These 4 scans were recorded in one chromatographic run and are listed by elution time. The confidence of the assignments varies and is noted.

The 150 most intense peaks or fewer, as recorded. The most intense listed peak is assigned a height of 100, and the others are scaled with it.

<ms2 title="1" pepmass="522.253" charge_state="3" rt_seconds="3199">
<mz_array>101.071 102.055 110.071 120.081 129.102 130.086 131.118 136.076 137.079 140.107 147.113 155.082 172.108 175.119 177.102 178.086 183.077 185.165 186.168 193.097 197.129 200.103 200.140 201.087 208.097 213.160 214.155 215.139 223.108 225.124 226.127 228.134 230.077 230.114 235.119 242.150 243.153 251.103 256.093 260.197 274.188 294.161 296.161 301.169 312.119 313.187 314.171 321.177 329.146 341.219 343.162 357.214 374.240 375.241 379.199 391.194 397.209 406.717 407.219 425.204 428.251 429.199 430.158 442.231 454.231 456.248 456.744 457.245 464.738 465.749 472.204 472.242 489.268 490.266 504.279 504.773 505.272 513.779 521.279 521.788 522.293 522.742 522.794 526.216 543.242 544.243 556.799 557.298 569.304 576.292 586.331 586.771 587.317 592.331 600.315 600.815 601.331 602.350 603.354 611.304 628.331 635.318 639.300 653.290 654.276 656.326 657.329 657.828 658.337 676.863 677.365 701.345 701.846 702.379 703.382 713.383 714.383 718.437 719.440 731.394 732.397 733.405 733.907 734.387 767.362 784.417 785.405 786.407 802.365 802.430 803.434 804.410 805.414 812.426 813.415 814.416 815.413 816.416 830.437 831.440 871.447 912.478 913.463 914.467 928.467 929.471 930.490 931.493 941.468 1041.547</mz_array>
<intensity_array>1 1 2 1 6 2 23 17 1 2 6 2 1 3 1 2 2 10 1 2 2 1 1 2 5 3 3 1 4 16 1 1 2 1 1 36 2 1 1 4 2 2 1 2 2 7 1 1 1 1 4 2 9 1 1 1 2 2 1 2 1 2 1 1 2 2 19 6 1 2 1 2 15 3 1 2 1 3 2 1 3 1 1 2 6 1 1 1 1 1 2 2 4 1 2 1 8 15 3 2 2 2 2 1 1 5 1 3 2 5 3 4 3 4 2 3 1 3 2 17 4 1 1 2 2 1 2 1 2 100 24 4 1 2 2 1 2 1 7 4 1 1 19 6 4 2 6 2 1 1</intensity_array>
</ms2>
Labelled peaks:
Imm-H: 110.07
y1-H2O: 129.10
y1-NH3: 130.09
Imm-Y: 136.08
Imm-Y isotope: 137.08
y1: 147.11
a2: 223.11
b2: 251.10
y2: 260.20
y8^2+: 464.74
y10^2+: 556.80
y10^2+ isotope: 557.30
y11^2+: 600.32
y11^2+ isotope: 600.82
y5: 635.32
y12^2+: 657.83
y13^2+: 701.35
y13^2+ isotope: 701.85
y6: 734.39
y7: 871.45
y8: 928.47
y8 isotope: 929.47
y9: 1041.55
Possible sequences:
1) YSN(deam)SALGHVNC(cam)TIK - 0.90
Share of listed intensity explained: 12%; Bonds covered: 11 of 13; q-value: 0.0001

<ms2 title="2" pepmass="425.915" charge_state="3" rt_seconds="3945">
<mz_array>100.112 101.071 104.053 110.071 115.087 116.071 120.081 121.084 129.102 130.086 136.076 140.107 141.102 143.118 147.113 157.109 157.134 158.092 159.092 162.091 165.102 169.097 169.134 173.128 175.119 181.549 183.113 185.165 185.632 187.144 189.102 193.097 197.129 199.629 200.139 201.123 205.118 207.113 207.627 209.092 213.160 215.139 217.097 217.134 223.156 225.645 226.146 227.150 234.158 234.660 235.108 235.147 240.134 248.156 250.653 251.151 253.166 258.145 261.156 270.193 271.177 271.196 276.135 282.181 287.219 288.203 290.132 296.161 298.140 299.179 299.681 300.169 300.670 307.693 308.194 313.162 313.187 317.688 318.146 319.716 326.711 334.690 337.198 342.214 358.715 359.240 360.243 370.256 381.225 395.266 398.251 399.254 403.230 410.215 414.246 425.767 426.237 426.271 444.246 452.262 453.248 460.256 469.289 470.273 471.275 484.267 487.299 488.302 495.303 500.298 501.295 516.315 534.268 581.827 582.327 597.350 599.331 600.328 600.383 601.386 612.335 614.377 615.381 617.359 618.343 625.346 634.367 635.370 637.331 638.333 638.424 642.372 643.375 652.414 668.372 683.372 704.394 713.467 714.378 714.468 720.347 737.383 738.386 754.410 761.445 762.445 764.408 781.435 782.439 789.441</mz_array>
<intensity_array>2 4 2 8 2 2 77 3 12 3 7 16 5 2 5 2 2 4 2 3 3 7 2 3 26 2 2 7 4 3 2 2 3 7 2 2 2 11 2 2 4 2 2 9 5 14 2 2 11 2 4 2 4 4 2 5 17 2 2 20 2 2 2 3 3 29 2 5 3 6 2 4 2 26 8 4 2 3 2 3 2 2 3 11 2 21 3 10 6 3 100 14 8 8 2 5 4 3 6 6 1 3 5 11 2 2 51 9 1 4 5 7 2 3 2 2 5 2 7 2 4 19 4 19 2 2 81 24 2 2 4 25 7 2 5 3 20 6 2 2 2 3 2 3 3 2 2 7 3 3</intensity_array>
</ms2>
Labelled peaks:
Imm-Q: 101.07
Imm-F: 120.08
Imm-F isotope: 121.08
y1-H2O: 157.11
y1-NH3: 158.09
y1: 175.12
b3^2+: 199.63
b4^2+: 248.16
b2-NH3: 253.17
b2: 270.19
b2 isotope: 271.20
int. FQ: 276.14
int. QK(prop): 313.19
y4^2+: 317.69
y2-NH3: 342.21
y2: 359.24
y2 isotope: 360.24
a3: 370.26
b3-NH3: 381.23
b3: 398.25
b3 isotope: 399.25
int. FQK(prop): 460.26
y3-H2O: 469.29
y3-NH3: 470.27
y3-NH3 isotope: 471.28
y3: 487.30
y3 isotope: 488.30
b4: 495.30
y8^2+: 581.83
y8^2+ isotope: 582.33
a5: 614.38
a5 isotope: 615.38
b5-NH3: 625.35
y4: 634.37
y4 isotope: 635.37
b5: 642.37
b5 isotope: 643.38
a6: 761.45
a6 isotope: 762.45
y5-NH3: 764.41
y5: 781.44
y5 isotope: 782.44
b6: 789.44
Possible sequences:
1) LRQPFFQK(prop)R - 0.90
Share of listed intensity explained: 56%; Bonds covered: 8 of 8; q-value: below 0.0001

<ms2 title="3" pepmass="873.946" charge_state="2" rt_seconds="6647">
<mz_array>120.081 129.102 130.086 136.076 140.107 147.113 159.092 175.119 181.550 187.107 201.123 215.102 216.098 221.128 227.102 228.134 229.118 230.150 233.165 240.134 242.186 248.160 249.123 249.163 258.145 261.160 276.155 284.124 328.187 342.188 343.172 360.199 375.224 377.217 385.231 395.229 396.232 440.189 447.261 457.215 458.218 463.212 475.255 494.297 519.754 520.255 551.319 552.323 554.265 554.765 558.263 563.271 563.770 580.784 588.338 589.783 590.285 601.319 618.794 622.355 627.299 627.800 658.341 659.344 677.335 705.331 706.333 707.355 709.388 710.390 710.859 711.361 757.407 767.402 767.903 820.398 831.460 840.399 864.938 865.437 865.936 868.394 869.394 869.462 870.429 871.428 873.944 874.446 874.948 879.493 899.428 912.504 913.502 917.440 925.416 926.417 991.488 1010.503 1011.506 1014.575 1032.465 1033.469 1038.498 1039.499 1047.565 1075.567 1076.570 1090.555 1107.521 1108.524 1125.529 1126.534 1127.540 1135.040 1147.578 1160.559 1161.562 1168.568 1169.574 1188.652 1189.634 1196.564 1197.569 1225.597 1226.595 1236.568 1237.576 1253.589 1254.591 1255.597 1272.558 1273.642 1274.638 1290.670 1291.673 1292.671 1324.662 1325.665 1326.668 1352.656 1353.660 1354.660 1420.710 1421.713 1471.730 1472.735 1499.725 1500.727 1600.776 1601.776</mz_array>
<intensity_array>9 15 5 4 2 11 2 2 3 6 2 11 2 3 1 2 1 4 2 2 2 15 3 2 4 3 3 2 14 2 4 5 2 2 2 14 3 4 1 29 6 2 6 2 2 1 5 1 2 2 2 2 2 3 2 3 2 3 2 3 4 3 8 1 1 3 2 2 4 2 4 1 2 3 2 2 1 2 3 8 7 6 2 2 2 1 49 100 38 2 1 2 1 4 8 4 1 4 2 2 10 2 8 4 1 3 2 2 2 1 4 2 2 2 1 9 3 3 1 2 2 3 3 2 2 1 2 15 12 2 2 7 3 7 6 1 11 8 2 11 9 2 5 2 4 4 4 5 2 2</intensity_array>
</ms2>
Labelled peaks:
Imm-F: 120.08
y1-H2O: 129.10
y1-NH3: 130.09
Imm-Y: 136.08
y1: 147.11
int. LS: 201.12
int. SAG: 216.10
int. TF-CO: 221.13
int. AGV: 228.13
y2-H2O: 230.15
int. GLS-H2O: 240.13
y2: 248.16
int. TF: 249.12
y2 isotope: 249.16
int. GLS: 258.15
b3: 342.19
y3-H2O: 377.22
y3: 395.23
y3 isotope: 396.23
b4-NH3: 440.19
b4: 457.22
b4 isotope: 458.22
b8^2+: 463.21
y4: 494.30
b9^2+: 519.75
b9^2+ isotope: 520.26
y5: 551.32
y5 isotope: 552.32
b10-H2O^2+: 554.27
b10-H2O^2+ isotope: 554.77
b5: 558.26
b10^2+: 563.27
b10^2+ isotope: 563.77
b11-H2O^2+: 589.78
b11-H2O^2+ isotope: 590.29
y6: 622.36
b12^2+: 627.30
b12^2+ isotope: 627.80
a6: 677.34
b6: 705.33
b6 isotope: 706.33
y7: 709.39
y7 isotope: 710.39
a7: 840.40
prec-H2O^2+: 864.94
prec-NH3^2+: 865.44
prec-NH3^2+ isotope: 865.94
b7: 868.39
b7 isotope: 869.39
prec^2+: 873.94
prec^2+ isotope: 874.45
prec^2+ 2nd isotope: 874.95
y9: 879.49
b8: 925.42
b8 isotope: 926.42
a9: 1010.50
a9 isotope: 1011.51
b9: 1038.50
b9 isotope: 1039.50
b10-H2O: 1107.52
b10-H2O isotope: 1108.52
b10: 1125.53
b10 isotope: 1126.53
b10 2nd isotope: 1127.54
a11: 1168.57
a11 isotope: 1169.57
y11: 1189.63
b11: 1196.56
b11 isotope: 1197.57
a12: 1225.60
a12 isotope: 1226.60
b12-NH3: 1236.57
b12-NH3 isotope: 1237.58
b12: 1253.59
b12 isotope: 1254.59
b12 2nd isotope: 1255.60
y12-NH3: 1273.64
y12-NH3 isotope: 1274.64
y12: 1290.67
y12 isotope: 1291.67
y12 2nd isotope: 1292.67
a13: 1324.66
a13 isotope: 1325.67
a13 2nd isotope: 1326.67
b13: 1352.66
b13 isotope: 1353.66
b13 2nd isotope: 1354.66
a14: 1471.73
a14 isotope: 1472.74
b14: 1499.73
b14 isotope: 1500.73
b15: 1600.78
b15 isotope: 1601.78
Possible sequences:
1) RANN(deam)TFYGLSAGVFTK - 0.80
2) RAN(deam)NTFYGLSAGVFTK - 0.15

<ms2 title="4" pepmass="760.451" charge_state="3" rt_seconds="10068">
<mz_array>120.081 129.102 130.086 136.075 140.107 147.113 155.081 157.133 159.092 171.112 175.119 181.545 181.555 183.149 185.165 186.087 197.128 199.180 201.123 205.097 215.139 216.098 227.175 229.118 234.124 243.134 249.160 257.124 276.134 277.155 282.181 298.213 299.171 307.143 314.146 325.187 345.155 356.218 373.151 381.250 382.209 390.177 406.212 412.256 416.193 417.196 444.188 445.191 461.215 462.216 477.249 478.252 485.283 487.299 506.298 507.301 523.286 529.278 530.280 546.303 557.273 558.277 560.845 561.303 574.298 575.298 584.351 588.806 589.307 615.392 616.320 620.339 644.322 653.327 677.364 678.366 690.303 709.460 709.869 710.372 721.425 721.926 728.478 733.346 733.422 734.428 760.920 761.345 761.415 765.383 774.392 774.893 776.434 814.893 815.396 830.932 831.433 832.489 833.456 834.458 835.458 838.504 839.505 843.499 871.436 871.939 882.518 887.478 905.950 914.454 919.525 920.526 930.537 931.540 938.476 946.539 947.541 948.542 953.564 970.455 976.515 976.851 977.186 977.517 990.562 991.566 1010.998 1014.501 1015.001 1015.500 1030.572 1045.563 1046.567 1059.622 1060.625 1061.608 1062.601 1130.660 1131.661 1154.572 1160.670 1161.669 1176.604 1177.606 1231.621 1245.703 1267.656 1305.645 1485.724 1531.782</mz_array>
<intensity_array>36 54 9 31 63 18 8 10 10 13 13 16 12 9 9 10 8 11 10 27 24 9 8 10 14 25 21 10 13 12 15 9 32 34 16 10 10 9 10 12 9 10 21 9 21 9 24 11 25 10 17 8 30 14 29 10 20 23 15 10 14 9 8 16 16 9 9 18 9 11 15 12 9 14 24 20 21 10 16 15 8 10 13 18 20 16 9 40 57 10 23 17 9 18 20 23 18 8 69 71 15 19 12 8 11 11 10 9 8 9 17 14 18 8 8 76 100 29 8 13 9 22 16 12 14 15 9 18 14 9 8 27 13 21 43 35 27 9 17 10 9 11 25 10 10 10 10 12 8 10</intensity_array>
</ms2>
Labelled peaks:
y1-H2O: 129.10
y1-NH3: 130.09
Imm-Y: 136.08
y1: 147.11
b2: 171.11
b3: 299.17
b4: 412.26
y4: 506.30
y4 isotope: 507.30
y5: 620.34
b6: 709.46
y13^2+: 721.43
y13^2+ isotope: 721.93
y6: 733.42
y6 isotope: 734.43
y7: 832.49
b7: 838.50
b7 isotope: 839.51
y8: 919.53
y8 isotope: 920.53
y9: 990.56
y9 isotope: 991.57
y10: 1061.61
y11: 1160.67
y11 isotope: 1161.67
Possible sequences:
1) VAQILK(prop)EPK(prop)VAASVLNPYVK - 0.40

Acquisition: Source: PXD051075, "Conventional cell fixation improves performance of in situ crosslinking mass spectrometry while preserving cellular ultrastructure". Species listed for the study: Escherichia coli and Homo sapiens. The protease used was trypsin. Peptides were fragmented with HCD and the spectra were recorded on Orbitrap Eclipse.